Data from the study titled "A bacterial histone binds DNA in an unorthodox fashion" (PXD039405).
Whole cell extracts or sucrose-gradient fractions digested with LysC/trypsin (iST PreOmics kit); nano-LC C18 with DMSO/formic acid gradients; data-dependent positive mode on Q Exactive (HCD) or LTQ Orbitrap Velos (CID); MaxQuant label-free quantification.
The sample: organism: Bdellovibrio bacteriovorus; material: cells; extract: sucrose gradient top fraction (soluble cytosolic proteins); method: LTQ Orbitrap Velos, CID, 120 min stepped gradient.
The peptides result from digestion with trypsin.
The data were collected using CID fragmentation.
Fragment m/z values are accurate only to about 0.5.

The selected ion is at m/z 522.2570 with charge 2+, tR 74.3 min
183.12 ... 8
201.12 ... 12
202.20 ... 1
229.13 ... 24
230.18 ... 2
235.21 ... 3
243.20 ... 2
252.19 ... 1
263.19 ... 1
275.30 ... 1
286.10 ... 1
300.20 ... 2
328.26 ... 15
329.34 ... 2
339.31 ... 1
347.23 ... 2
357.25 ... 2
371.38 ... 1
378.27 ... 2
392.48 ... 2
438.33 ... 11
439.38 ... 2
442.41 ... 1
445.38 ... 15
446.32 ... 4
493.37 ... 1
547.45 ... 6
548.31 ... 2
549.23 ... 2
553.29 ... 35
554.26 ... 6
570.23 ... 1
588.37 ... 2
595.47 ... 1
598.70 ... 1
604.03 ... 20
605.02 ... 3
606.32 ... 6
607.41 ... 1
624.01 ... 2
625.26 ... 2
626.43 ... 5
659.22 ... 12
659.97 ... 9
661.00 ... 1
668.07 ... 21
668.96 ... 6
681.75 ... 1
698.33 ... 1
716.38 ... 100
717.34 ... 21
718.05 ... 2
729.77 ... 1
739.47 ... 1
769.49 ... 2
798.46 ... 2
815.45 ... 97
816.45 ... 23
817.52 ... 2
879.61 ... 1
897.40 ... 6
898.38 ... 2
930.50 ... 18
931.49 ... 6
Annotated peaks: [(438.33, "y3 +YQK"), (553.29, "y4 +D"), (716.38, "y5 +Y"), (815.45, "y6 +V"), (930.50, "y7 +D"), (229.13, "b2 +LD"), (328.26, "b3 +V"), (606.32, "b5 +YD"), (897.40, "b7 +YQ"), (798.46, "y6-NH3"), (201.12, "a2"), (300.20, "a3"), (439.38, "y3 isotope"), (554.26, "y4 isotope"), (607.41, "b5 isotope"), (717.34, "y5 isotope"), (816.45, "y6 isotope"), (898.38, "b7 isotope"), (931.49, "y7 isotope")]
Best match: LDVYDYQK [0.99]
Modified residues: none; Calculated monoisotopic mass: 1042.4971 Da; Precursor mass error: +2.2 ppm; Bond coverage: 6 of 7; Order not fixed by the main ion series: Y6-Q7